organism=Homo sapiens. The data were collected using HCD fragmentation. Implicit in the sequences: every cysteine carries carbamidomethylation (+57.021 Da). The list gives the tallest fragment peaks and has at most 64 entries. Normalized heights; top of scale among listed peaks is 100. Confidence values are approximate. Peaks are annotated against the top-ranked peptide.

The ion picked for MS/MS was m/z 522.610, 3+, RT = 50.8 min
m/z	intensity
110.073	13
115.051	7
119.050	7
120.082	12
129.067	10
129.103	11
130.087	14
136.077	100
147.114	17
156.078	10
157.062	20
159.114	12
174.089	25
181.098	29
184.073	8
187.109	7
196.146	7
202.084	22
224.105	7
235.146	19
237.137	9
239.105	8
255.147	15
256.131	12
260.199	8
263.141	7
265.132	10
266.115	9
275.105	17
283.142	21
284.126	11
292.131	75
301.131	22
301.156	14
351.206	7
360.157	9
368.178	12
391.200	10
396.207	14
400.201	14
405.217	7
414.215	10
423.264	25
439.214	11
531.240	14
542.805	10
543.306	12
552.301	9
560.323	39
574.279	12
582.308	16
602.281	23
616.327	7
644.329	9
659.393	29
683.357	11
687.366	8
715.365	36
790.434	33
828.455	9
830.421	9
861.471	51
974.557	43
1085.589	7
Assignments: 147.11 -> y1; 260.20 -> y2; 423.26 -> y3; 560.32 -> y4; 659.39 -> y5; 790.43 -> y6; 861.47 -> y7; 974.56 -> y8; 202.08 -> b2; 301.16 -> b3; 129.10 -> y1-H2O; 130.09 -> y1-NH3; 1085.59 -> y9-NH3; 184.07 -> b2-H2O; 283.14 -> b3-H2O; 284.13 -> b3-NH3; 174.09 -> a2; 159.11 -> SV-CO internal; 187.11 -> SV internal; 235.15 -> VY-CO internal; 237.14 -> VH internal; 263.14 -> VY internal; 292.13 -> YQ internal; 301.13 -> HY internal; 368.18 -> MVH internal; 391.20 -> VYQ internal; 400.20 -> VHY internal; 405.22 -> YQI internal; 414.22 -> HYI internal; 439.21 -> AMVH internal; 531.24 -> MVHY internal; 110.07 -> imm. H; 136.08 -> imm. Y
Leading candidate: NSVYQIAMVHYIK
Chance of being right: 0.90
Also possible: -
Mods: none
Formula: C72H112N18O19S
Monoisotopic mass: 1564.8072 Da
Share of listed intensity explained: 65%
Backbone bonds with an ion: 10 of 12
Species: Homo sapiens
Residues whose order the peaks leave open: N1-S2, Y4-Q5